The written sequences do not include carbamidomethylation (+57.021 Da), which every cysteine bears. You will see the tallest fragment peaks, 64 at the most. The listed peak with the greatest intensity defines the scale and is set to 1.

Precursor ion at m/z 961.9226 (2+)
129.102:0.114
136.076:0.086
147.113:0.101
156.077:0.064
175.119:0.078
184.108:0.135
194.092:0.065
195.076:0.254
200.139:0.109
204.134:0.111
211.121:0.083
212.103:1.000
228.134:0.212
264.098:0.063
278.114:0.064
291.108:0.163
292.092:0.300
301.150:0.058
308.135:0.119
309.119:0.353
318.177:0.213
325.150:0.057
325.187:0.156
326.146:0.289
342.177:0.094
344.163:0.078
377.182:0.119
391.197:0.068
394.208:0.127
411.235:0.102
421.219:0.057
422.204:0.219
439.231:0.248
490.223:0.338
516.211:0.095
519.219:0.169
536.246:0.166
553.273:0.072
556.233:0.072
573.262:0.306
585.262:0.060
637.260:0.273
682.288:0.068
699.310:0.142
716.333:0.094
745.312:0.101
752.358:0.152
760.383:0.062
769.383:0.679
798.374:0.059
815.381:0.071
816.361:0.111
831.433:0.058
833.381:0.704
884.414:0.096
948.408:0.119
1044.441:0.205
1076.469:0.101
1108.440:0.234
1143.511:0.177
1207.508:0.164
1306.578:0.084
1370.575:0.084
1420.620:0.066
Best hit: NPNLNYVCDPVM[Oxidation]GDNGK (secure)
Elemental formula: C79H123N23O29S2 | Monoisotopic mass: 1921.8298 Da | Mass error: +0.4 ppm | Explained intensity: 82% | Source protein: Pyridoxal kinase (LOC118269216, A0A2H1V1A9) | Protein positions: 106-122 | Species: Spodoptera frugiperda | Precursor neutral mass: 1921.831 Da
Identified fragments:
- 129.10: y1-H2O
- 136.08: immonium Y
- 147.11: y1
- 184.11: a2
- 194.09: b2-H2O
- 195.08: b2-NH3
- 200.14: int NL-CO
- 204.13: y2
- 212.10: b2
- 228.13: int NL
- 278.11: int NY
- 301.15: y3-NH3
- 308.14: b3-H2O
- 309.12: b3-NH3
- 318.18: y3
- 325.19: int PNL
- 326.15: b3
- 342.18: int NLN
- 344.16: int PVM[Oxidation]
- 377.18: int NYV
- 391.20: int LNY
- 411.24: a4
- 421.22: b4-H2O
- 422.20: b4-NH3
- 439.23: b4
- 490.22: y5
- 516.21: int PVM[Oxidation]GD
- 536.25: b5-NH3
- 553.27: b5
- 573.26: y6-CH4SO
- 637.26: y6
- 699.31: b6-NH3
- 716.33: b6
- 769.38: y8-CH4SO
- 798.37: b7-NH3
- 816.36: y8-NH3
- 833.38: y8
- 884.41: y9-CH4SO
- 948.41: y9
- 1044.44: y10-CH4SO
- 1108.44: y10
- 1143.51: y11-CH4SO
- 1207.51: y11
- 1306.58: y12-CH4SO
- 1370.58: y12
- 1420.62: y13-CH4SO

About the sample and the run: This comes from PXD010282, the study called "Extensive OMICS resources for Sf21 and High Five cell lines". Species in the dataset: Spodoptera frugiperda and Trichoplusia ni. Experimental condition: strain: Sf21; material: cells; extract: tryptic peptides, high pH reversed-phase prefractionated; method: MaxQuant Andromeda peak list, HCD FTMS. Proteolysis was carried out with trypsin. Charge deconvolution was applied to those fragments whose charge was readable.